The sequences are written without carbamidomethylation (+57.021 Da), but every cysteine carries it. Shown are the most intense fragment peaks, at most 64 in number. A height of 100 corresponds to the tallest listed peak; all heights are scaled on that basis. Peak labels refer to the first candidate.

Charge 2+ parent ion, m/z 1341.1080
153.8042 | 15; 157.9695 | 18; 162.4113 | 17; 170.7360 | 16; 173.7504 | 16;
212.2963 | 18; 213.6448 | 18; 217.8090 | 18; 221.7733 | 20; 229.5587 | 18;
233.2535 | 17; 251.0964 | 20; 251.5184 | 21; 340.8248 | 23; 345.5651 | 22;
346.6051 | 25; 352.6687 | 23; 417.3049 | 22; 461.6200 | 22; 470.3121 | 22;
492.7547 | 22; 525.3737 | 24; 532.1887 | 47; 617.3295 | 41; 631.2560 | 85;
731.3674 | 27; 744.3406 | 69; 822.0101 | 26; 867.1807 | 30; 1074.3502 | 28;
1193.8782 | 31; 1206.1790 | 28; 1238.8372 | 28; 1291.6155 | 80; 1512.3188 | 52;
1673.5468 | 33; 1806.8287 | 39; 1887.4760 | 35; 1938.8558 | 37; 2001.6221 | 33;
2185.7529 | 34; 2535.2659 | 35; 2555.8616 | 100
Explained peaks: 631.2560 = b6; 1291.6155 = y13; 744.3406 = b7; 532.1887 = b5; 617.3295 = y6; 1806.8287 = y18; 731.3674 = y7
Proposed peptide: TDEDAVLMDGLTESDTASVNENGLGK - 90%
Monoisotopic mass: 2680.2021 Da
Mass error: -0.3 ppm
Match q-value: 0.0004
Source protein: Isoform A of RNA-binding protein FXR1 (Fxr1, Q61584-2)
Neutral mass: 2680.201 Da
Order taken from the database: T1-A5, D9-E13, S14-V19, E21-K26

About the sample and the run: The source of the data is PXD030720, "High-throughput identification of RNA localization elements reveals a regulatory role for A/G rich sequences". Organism: Mus musculus. The sample: material: RNA pull-down eluate from differentiated neuronal cell lysate; extract: desthiobiotinylated RNA affinity purification. Proteolysis was carried out with trypsin. Note that the instrument was Q Exactive HF. Charge deconvolution was applied to those fragments whose charge was readable.